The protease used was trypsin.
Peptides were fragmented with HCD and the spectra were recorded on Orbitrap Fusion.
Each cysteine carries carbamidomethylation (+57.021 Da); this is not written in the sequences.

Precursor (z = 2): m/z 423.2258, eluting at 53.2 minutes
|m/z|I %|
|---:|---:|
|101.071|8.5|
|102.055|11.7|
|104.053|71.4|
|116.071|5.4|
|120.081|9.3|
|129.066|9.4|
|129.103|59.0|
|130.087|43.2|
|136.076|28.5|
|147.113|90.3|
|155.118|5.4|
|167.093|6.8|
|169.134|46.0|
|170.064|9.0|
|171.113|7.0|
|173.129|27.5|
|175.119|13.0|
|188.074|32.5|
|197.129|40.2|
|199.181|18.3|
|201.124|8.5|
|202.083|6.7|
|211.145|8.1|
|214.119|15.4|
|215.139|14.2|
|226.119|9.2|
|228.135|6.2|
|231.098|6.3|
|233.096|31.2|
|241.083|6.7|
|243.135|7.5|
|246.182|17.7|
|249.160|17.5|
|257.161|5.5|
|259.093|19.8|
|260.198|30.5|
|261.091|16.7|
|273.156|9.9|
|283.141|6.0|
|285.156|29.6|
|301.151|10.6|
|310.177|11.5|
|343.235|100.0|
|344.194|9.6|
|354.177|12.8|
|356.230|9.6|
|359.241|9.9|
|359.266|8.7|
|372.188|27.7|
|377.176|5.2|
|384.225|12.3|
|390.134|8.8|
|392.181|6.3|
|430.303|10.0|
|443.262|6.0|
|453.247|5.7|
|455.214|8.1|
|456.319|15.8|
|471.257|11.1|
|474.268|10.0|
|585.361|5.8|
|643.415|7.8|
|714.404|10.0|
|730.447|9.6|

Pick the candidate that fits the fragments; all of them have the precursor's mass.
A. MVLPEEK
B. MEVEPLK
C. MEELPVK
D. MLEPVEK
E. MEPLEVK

C, i.e. MEELPVK. Matched b and y ions by option: 3 for A, 5 for B, 8 for C, 2 for D and 5 for E.

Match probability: 0.99
Matched peaks:
  147.113 y1
  246.182 y2
  343.235 y3
  456.319 y4
  585.361 y5
  714.404 y6
  261.091 b2
  390.134 b3
  129.103 y1-H2O
  130.087 y1-NH3
  233.096 a2
  102.055 imm(E)
  104.053 imm(M)